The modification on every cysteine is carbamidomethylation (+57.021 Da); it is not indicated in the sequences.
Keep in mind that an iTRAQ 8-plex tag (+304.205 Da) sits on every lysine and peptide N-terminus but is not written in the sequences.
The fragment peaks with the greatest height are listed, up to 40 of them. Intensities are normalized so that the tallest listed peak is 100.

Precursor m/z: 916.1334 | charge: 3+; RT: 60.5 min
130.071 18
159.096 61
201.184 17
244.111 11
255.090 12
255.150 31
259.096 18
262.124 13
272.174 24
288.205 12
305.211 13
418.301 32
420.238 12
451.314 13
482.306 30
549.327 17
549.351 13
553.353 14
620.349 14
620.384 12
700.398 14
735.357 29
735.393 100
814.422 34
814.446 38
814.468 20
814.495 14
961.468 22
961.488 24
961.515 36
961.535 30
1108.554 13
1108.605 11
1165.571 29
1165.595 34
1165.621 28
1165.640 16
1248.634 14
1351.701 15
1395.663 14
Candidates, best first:
* LMADPETGEFWGFFGGFAPLPR, firm
Mods: only the fixed ones; Formula: C124[13C]7H184N29[15N]O33S; Intensity explained: 52%; Bond coverage: 14 of 21; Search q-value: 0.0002; Source protein: HP domain-containing protein (Ahy_A04g020442, A0A445DHP5); Species: Arachis hypogaea; Order not fixed by the main ion series: P5-E6, T7-G8, E9-F10, G15-F17, P19-L20, P21-R22
Matched peaks:
mz,ion
244.111,internal WG
255.150,y2-NH3
272.174,y2
305.211,whole tag
418.301,b1
482.306,y4
549.327,b2
553.353,y5
620.384,b3
735.393,b4
814.422,y14^2
814.446,y8
961.488,b6
961.535,y9
1108.605,y10
1165.621,y11
1351.701,y12
1395.663,b10

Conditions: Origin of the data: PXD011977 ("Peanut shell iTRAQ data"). The sample under study is from Arachis hypogaea. Recorded for this sample: run type: fraction series; material: shell; extract: high-pH reversed-phase peptide fraction; itraq channels: mixed treatment conditions. Protein digestion was performed with trypsin. Spectrometer: TripleTOF 5600.